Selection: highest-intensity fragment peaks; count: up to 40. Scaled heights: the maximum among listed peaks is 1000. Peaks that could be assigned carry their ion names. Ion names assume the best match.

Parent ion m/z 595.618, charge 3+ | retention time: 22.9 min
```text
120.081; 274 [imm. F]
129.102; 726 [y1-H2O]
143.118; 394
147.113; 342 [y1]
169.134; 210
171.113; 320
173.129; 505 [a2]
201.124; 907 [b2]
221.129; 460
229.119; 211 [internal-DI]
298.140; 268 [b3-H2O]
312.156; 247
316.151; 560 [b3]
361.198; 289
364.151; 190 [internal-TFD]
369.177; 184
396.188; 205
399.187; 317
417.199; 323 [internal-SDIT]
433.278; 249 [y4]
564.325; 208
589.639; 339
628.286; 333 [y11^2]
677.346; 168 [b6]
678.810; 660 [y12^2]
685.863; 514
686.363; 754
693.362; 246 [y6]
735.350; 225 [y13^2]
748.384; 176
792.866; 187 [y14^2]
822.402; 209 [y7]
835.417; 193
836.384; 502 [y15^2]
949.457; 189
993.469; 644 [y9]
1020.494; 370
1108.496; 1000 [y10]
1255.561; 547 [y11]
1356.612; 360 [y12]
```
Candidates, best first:
  ISDITFDGNEEMSAKK (99%)
Calculated monoisotopic mass: 1783.8298 Da; From protein: Outer membrane protein assembly complex, YaeT protein (Celly_1946, F0RD67); Protein positions: 205-220; Order not fixed by the main ion series: G8-N9, E11-M12, S13-K15

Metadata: Species in the dataset: Cellulophaga lytica and Pseudosulfitobacter pseudonitzschiae. Sample details: material: cells from agar colonies; medium: RMAR agar (1.2% agar). Digestion: trypsin. Note that the data were acquired on Orbitrap Exploris 480 with HCD fragmentation.